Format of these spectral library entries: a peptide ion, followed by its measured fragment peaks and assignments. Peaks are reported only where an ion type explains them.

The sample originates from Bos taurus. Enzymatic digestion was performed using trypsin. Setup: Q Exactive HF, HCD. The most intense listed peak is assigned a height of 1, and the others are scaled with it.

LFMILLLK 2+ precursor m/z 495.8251
120.081|0.78 <Imm-F>
129.101|0.16 <y1-H2O>
130.086|0.07 <y1-NH3>
147.113|0.23 <y1>
199.181|0.10 <internal IL-CO>
217.136|0.17 <internal MI-CO>
227.176|0.26 <internal IL>
233.165|1.00 <a2>
245.132|0.29 <internal MI>
251.124|0.07 <internal FM-CO>
260.197|0.27 <y2>
261.161|0.35 <b2>
279.117|0.12 <internal FM>
358.216|0.49 <internal MIL>
373.280|0.18 <y3>
392.200|0.19 <b3>
471.299|0.22 <internal MILL>
486.367|0.29 <y4>
505.283|0.12 <b4>
599.448|0.26 <y5>
618.370|0.09 <b5>
730.488|0.52 <y6>
877.568|0.27 <y7>
Assignment confidence: 99%

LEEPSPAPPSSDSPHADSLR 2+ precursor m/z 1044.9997
175.119|0.22 <y1>
243.136|0.10 <b2>
353.179|0.15 <internal PSPA>
561.308|0.07 <y5>
683.320|1.00 <y13^2>
724.352|0.09 <b7>
767.361|0.14 <y15^2>
795.408|0.09 <y7>
802.374|0.07 <y16-NH3^2>
803.407|0.10 <b8-H2O>
882.439|0.22 <y8>
997.484|0.09 <y9>
1035.990|0.08 <precursor-H2O^2>
1084.503|0.07 <y10>
1268.611|0.29 <y12>
1365.638|0.71 <y13>
1533.729|0.16 <y15>
Assignment confidence: 99%

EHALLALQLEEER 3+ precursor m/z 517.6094
112.086|0.13 <Imm-R-NH3>
158.092|0.13 <y1-NH3>
175.119|1.00 <y1>
267.110|0.15 <b2>
304.160|0.21 <y2>
338.146|0.26 <b3>
371.191|0.49 <internal QLE>
433.208|0.23 <y3>
451.228|0.18 <b4>
562.243|0.44 <y4>
564.313|0.31 <b5>
635.349|0.63 <b6>
675.327|0.70 <y5>
748.432|0.14 <b7>
786.357|0.35 <y6-NH3>
803.385|0.23 <y6>
Assignment confidence: 98%